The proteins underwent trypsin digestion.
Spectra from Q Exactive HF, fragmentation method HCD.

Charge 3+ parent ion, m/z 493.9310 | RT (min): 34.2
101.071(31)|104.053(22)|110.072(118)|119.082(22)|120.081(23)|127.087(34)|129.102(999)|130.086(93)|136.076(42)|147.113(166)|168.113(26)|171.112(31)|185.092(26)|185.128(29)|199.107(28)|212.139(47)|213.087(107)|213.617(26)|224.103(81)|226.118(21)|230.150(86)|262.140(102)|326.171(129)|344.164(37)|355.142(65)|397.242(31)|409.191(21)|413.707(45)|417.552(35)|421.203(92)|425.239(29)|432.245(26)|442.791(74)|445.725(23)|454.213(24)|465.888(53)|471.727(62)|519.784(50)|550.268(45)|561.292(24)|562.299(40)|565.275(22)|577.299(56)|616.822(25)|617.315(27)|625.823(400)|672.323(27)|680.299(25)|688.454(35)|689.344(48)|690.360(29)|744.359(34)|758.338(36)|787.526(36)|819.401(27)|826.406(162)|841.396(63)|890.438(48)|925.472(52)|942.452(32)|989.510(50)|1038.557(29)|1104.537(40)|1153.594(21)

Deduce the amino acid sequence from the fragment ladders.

The precursor ion at m/z 493.9310 carries charge 3+, so its neutral mass is 1478.771 Da.

The y ions, taken from the C-terminus, build up from water plus a proton (19.018):
y1 147.113: +128.095 = K
y2 262.140: +115.027 = D
y4 432.245: +170.105 = a gap that could be A + V, or G + L/I
y5 561.292: +129.047 = E
y6 689.344: +128.052 = Q
y7 826.406: +137.062 = H
y8 925.472: +99.066 = V
y9 1038.557: +113.085 = L/I
y10 1153.594: +115.037 = D
Last y ion to MH+: 326.18 = unidentified residues

So far the sequence reads [gap 326.18]DLVHQE[gap 170.105]DK, with masses in place of the unread parts. Any L could be I.

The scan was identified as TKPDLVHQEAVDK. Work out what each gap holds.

TKP weighs 326.195, for the gap of 326.18.
AV weighs 170.106, for the gap of 170.105.
Calculated mass 1478.773 Da; observed 1478.771 Da.

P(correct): 99%
Matched peaks:
y1+: 147.113
y2+: 262.140
y4+: 432.245
y5+: 561.292
y6+: 689.344
y7+: 826.406
y7++: 413.707
y8+: 925.472
y9+: 1038.557
y9++: 519.784
y10+: 1153.594
y10++: 577.299
y11++: 625.823
y11+++: 417.552
b2+: 230.150
y1-H2O+: 129.102
y1-NH3+: 130.086
y6-NH3+: 672.323
y11-H2O++: 616.822
y11-NH3++: 617.315
b2-H2O+: 212.139
int. PDL: 326.171
int. PDLV: 425.239
int. PDLVH: 562.299
int. PDLVHQ: 690.360
immonium Q: 101.071
immonium H: 110.072